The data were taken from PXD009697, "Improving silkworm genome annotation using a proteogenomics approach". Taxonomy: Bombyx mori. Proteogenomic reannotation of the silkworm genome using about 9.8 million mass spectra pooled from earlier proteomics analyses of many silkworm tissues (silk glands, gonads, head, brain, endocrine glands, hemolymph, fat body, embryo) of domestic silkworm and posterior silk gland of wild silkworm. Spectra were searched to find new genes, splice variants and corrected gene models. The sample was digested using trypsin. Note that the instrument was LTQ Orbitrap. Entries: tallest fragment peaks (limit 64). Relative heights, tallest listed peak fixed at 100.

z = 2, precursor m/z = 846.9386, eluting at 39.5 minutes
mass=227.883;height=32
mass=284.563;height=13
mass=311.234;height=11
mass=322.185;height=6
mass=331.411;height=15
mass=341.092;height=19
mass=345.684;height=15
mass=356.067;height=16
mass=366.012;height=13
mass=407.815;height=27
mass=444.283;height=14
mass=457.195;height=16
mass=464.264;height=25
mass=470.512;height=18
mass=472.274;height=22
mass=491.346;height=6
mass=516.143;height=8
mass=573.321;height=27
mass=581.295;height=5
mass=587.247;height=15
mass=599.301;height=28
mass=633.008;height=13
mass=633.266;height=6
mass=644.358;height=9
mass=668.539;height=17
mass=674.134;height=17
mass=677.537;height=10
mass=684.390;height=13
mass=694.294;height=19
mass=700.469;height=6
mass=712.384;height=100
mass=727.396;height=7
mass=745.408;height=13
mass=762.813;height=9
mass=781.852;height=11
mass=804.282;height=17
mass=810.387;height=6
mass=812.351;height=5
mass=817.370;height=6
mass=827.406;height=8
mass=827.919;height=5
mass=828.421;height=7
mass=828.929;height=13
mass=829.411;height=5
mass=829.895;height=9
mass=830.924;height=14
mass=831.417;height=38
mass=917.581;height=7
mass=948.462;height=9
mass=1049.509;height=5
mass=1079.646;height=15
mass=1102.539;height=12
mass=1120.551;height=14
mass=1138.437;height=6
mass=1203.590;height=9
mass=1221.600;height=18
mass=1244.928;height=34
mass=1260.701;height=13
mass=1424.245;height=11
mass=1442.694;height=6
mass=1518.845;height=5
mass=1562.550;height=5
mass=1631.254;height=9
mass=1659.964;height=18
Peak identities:
472.274  y4+
573.321  y5+
644.358  y6+
727.396  y7-H2O+
745.408  y7+
817.370  b8-H2O+
948.462  b9+
1049.509  b10+
1102.539  b11-H2O+
1120.551  b11+
1203.590  b12-H2O+
1221.600  b12+
1260.701  y12+
Proposed sequence: N(+0.98)M(+15.99)AVTTSLITATPDLK
Match probability: 70%